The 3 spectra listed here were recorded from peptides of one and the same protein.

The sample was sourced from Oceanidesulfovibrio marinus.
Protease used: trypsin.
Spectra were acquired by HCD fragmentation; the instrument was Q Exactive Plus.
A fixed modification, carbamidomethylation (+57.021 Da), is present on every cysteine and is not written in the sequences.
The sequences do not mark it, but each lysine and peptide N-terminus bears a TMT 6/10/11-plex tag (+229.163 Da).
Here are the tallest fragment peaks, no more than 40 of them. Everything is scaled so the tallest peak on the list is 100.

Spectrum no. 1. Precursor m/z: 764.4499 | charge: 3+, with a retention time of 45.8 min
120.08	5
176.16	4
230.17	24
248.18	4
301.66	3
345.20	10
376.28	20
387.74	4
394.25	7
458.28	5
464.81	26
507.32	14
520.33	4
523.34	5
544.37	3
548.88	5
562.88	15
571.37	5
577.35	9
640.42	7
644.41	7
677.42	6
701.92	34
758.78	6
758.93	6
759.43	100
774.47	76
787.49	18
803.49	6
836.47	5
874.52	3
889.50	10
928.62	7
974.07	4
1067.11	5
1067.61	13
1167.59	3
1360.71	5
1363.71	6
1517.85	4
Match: DLLKPVYDDPGIMK
Estimated confidence: near certain
What each peak is: b9^2 759.43, y5 774.47, b8^2 701.92, b4^2 464.81, whole tag 230.17, y1 376.28, b6^2 562.88, y2 507.32, y6 889.50, b1 345.20, b7^2 644.41, b4 928.62, y10 1363.71, y4 677.42, b3 571.37, b2 458.28, b11^2 836.47, y13^2 974.07, y5^2 387.74, b9 1517.85, y8 1167.59
Probable co-eluting peptide: TPVLYANDEQFPLGGSK, charge 3, m/z 765.42; its peaks: y3 520.33, y4 577.35, b4 640.42, y6 787.49, b5 803.49, b6 874.52

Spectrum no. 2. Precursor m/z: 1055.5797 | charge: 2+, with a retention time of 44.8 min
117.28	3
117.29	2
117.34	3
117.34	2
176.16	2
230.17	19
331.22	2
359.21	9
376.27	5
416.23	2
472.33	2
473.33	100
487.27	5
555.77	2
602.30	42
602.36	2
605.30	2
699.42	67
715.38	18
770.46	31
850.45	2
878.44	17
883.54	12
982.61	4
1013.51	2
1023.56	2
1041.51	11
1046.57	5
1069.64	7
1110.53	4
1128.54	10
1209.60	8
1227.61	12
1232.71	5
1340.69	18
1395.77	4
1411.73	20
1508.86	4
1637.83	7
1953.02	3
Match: EGADIYYSVIAPEPK
Estimated confidence: near certain
What each peak is: y2 473.33, y4 699.42, b4 602.30, y5 770.46, b11 1411.73, whole tag 230.17, b5 715.38, b10 1340.69, b6 878.44, y6 883.54, b9 1227.61, b7 1041.51, b8 1128.54, b1 359.21, b9-H2O 1209.60, y8 1069.64, b13 1637.83, b3 487.27, prec-H2O^2 1046.57, y9 1232.71, y1 376.27, y11 1508.86, y10 1395.77, b8-H2O 1110.53, y7 982.61, b2 416.23, a1 331.22, a6 850.45, a7 1013.51, y3 602.36

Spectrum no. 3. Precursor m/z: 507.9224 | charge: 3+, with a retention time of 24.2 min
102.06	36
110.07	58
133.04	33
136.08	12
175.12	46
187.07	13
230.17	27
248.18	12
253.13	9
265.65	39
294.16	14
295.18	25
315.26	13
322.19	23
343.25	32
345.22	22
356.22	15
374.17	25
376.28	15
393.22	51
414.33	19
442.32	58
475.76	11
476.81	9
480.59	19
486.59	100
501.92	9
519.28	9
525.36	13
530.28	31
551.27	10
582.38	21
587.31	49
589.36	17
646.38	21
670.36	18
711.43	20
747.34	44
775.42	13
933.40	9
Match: IVM(ox)GECGHAFR
Estimated confidence: near certain
What each peak is: prec-CH4SO^3 486.59, imm. H 110.07, b2 442.32, y3 393.22, y5 587.31, y1 175.12, y6 747.34, y4^2 265.65, imm. E 102.06, imm. C(cam) 133.04, b1 343.25, y4 530.28, whole tag 230.17, y6^2 374.17, y2 322.19, b4-CH4SO 582.38, b4 646.38, b5-CH4SO 711.43, a2 414.33, b3 589.36, y5^2 294.16, b5 775.42, b3-CH4SO 525.36, int GE 187.07, a1 315.26, y8 933.40, prec-H2O^3 501.92

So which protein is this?
(Fe-S)-binding protein (DQK91_09065, A0A6P1ZGE9).

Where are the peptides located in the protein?
DLLKPVYDDPGIMK (14-27), EGADIYYSVIAPEPK (201-215), IVMGECGHAFR (277-287).

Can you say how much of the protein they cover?
They cover 9% of the protein, 40 of its 451 residues.